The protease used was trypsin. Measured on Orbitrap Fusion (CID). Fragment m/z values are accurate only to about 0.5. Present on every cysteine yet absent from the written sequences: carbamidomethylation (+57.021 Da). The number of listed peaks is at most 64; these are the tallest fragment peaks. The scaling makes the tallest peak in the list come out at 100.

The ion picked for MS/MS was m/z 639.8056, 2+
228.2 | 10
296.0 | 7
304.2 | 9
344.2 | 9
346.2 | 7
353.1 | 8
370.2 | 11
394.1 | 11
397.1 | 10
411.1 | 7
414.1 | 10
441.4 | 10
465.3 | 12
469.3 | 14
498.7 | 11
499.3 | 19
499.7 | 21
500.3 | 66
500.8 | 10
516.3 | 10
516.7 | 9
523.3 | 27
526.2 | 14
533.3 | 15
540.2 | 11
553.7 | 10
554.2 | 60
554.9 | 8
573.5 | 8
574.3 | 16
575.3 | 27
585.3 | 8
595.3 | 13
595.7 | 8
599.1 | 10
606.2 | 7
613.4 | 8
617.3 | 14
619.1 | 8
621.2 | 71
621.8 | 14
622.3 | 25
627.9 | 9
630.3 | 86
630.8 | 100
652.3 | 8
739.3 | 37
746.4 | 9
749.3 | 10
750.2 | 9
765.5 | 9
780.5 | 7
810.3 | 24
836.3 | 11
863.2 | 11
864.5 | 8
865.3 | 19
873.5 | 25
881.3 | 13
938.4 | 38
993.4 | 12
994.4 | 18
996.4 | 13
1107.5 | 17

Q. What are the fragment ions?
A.
| m/z | ion |
|---|---|
| 523.3 | y4 |
| 652.3 | y5 +E |
| 739.3 | y6 +S |
| 810.3 | y7 +A |
| 881.3 | y8 +A |
| 938.4 | y9 +G |
| 228.2 | b3 +VGA |
| 469.3 | b6 +LGA |
| 540.2 | b7 +A |
| 346.2 | y3-17 |
| 370.2 | a5 or y6^2 |
| 630.8 | parent-18^2 |

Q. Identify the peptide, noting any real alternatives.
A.
1. VGALGAASECTSR, 99%